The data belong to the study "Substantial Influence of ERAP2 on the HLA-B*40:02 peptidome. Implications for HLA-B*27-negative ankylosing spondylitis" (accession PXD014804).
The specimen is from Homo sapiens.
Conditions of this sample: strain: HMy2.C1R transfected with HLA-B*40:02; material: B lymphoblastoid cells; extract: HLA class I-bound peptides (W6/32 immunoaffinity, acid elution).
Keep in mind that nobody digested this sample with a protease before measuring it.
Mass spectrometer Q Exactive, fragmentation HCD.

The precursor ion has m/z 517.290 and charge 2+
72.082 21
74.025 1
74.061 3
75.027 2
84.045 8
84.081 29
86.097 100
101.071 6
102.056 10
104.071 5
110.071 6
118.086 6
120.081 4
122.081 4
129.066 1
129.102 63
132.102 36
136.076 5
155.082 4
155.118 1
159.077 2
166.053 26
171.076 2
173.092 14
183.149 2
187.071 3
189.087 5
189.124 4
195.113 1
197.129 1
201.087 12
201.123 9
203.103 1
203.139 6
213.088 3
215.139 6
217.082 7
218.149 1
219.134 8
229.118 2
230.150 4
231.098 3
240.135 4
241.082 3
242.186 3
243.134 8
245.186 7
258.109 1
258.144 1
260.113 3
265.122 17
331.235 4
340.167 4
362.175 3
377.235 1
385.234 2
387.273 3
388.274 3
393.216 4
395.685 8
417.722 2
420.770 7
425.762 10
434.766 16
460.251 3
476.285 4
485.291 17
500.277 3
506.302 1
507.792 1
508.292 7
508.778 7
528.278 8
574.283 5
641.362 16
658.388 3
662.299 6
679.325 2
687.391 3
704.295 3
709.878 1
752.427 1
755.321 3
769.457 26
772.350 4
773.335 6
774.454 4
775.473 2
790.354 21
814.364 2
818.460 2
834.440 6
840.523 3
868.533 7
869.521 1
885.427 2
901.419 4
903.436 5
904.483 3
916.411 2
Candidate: REIELKVM[Oxidation]
Reliability: 60%
Alternatives: LREEIKVM[Oxidation] - 35%
Observed mass: 1032.565 Da
Identified fragments under the best match:
166.053,y1
265.122,y2
393.216,y3
506.302,y4
528.278,b4
641.362,b5
769.457,b6
385.234,b6++
868.533,b7
434.766,b7++
201.123,y2-CH4SO
752.427,b6-NH3
425.762,b7-H2O++
485.291,p-CH4SO++
508.778,p-NH3++
72.082,Imm-V
84.045,Imm-E-H2O
84.081,Imm-K-NH3
86.097,Imm-L/I
102.056,Imm-E